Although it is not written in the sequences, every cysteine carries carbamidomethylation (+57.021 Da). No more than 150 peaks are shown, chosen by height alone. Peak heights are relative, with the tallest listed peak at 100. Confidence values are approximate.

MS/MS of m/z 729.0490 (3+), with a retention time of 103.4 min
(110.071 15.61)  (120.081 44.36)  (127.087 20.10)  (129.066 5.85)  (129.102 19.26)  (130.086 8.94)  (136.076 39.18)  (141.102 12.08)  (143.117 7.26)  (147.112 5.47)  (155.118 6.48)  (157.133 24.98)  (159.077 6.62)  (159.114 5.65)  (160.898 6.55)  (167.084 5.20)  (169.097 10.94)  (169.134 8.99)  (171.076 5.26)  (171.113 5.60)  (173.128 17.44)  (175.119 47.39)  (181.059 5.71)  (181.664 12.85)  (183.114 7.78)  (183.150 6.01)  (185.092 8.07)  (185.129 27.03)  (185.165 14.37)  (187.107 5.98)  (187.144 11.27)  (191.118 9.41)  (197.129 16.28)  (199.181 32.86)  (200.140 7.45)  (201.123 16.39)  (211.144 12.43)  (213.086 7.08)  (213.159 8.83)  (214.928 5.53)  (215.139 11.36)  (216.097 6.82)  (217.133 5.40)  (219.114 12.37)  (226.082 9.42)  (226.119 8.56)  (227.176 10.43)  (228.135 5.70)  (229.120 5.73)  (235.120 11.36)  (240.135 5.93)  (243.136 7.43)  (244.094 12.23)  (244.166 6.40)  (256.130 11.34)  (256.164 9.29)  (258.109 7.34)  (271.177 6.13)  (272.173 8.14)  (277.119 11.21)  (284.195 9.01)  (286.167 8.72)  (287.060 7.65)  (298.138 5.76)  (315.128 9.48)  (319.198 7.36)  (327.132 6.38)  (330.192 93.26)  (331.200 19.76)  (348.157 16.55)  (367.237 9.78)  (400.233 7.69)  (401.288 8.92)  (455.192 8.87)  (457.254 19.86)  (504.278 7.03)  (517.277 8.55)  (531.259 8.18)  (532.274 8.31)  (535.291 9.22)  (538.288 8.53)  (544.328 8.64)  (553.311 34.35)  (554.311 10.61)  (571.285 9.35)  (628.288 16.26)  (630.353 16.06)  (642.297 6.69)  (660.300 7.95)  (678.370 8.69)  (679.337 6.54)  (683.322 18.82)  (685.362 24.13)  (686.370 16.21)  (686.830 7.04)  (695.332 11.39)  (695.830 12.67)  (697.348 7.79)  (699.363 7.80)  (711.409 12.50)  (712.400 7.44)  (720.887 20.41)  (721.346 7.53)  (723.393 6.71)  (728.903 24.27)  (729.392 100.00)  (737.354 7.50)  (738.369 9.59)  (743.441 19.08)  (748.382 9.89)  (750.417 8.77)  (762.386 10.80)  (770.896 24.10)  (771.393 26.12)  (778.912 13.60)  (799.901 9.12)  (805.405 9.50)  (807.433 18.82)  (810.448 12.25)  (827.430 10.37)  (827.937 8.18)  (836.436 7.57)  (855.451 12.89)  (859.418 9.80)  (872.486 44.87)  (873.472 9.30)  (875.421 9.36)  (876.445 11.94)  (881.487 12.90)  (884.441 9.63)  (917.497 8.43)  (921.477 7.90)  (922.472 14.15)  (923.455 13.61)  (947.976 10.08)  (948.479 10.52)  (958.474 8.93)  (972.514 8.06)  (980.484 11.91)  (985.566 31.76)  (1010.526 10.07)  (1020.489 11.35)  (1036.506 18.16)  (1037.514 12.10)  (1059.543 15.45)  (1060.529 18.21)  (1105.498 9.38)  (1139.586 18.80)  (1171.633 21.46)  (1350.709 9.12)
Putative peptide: LAAFEIPASFQEASGLPHTAK - 90%
Modified residues: none
Molecular formula: C100H153N25O30
Calculated monoisotopic mass: 2184.1215 Da
Precursor mass error: +1.7 ppm
Share of listed intensity explained: 19%
Bond coverage: 11 of 20
Protein match: Probable fatty-acid-CoA ligase FadD7 (Fatty-acid-CoA synthetase) (Fatty-acid-CoA synthase) (fadD7, O07169)
Protein's organism: Mycobacterium tuberculosis
Fragment matches: 110.071 = H immonium | 120.081 = F immonium | 129.102 = y1-H2O | 130.086 = y1-NH3 | 147.112 = y1 | 157.133 = a2 | 185.129 = b2 | 200.140 = y2-H2O | 201.123 = y2-NH3 | 256.164 = b3 | 319.198 = y3 | 504.278 = a5 | 532.274 = b5 | 535.291 = y5-H2O | 553.311 = y5 | 554.311 = y5 13C | 762.386 = y15-NH3++ | 770.896 = y15++ | 771.393 = y15++ 13C | 810.448 = y8 | 827.430 = y16++ | 827.937 = y16++ 13C | 881.487 = y9 | 1010.526 = y10 | 1036.506 = y20++
Probable second peptide in the scan: SAQDAIELAEALAR, 2+, precursor 729.38. Ions: 159.077 = b2 | 175.119 = y1 | 630.353 = y6 | 743.441 = y7 | 872.486 = y8 | 985.566 = y9 | 1171.633 = y11

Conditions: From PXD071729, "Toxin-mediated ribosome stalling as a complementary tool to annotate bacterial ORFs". The material is from Mycobacterium tuberculosis H37Rv. Protein cleavage by trypsin. Instrument for these spectra: Orbitrap Eclipse.